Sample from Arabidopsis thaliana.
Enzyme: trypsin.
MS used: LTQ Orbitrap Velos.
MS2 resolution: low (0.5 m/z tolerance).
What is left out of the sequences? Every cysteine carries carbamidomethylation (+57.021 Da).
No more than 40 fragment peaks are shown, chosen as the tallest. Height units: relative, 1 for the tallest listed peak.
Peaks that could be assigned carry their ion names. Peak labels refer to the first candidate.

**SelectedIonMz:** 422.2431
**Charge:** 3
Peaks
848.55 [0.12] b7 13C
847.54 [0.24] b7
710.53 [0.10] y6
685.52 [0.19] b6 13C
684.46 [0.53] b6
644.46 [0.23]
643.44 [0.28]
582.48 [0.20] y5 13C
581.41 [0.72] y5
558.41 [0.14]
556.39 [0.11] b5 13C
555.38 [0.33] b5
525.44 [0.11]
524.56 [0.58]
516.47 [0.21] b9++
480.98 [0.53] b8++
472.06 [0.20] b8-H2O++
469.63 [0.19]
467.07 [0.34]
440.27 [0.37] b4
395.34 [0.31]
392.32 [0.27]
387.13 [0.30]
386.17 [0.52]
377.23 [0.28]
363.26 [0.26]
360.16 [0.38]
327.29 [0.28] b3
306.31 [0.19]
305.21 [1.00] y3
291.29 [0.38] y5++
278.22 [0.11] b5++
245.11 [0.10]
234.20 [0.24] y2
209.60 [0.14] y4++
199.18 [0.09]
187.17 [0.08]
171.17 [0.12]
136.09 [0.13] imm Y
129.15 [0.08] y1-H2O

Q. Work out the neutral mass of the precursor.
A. 1263.707 Da, obtained as 3 × (m/z − 1.00728).

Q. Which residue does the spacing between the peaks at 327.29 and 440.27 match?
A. The step is 112.98; leucine or isoleucine (L/I) has residue mass 113.08 and matches it.

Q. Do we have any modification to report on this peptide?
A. No modification to report.

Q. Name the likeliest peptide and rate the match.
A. {"KVVLDEYLASK": "near certain, 99%"}

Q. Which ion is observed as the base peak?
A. Identity of m/z 305.21: y3 - the last 3 residues (ASK), charge 1+.

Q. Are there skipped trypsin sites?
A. 1 left uncut: after K1.